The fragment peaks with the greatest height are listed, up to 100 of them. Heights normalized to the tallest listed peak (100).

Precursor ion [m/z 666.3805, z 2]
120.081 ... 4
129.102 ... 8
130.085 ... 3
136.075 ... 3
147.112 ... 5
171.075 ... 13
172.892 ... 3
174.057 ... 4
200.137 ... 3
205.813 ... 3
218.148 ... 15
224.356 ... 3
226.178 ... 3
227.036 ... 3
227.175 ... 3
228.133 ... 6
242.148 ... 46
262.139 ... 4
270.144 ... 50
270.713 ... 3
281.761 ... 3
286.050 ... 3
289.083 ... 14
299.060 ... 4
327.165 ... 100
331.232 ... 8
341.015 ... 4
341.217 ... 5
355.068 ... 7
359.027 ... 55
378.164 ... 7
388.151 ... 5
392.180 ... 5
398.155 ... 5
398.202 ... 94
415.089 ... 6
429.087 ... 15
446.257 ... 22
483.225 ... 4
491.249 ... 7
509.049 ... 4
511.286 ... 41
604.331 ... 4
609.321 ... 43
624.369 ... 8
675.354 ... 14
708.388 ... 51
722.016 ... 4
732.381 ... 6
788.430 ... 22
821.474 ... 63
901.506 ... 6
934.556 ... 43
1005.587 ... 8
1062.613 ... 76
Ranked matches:
1) (ac)-GAVGALLVYDIAK	99%
Elemental formula: C62H102N14O18; Calculated monoisotopic mass: 1330.7497 Da; Mass error: -2.4 ppm; Share of listed intensity explained: 77%; Bond coverage: 11 of 12; Precursor neutral mass: 1330.746 Da; Order not shown by the fragments: G1-A2
Interpreted peaks:
y1-H2O	129.102
y1-NH3	130.085
imm(Y)	136.075
y1	147.112
b2	171.075
y2-H2O	200.137
y2	218.148
int(LL)	227.175
int(AVG)	228.133
a3	242.148
b3	270.144
b4	327.165
y3	331.232
int(VGAL)	341.217
int(VYD)	378.164
int(YDI)	392.180
b5	398.202
y4	446.257
int(LVYD)	491.249
b6	511.286
y5	609.321
b7	624.369
y6	708.388
y7	821.474
y8	934.556
y9	1005.587
y10	1062.613

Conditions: The biological material was derived from Homo sapiens. Digest: trypsin. The technique used to fragment the peptides was HCD.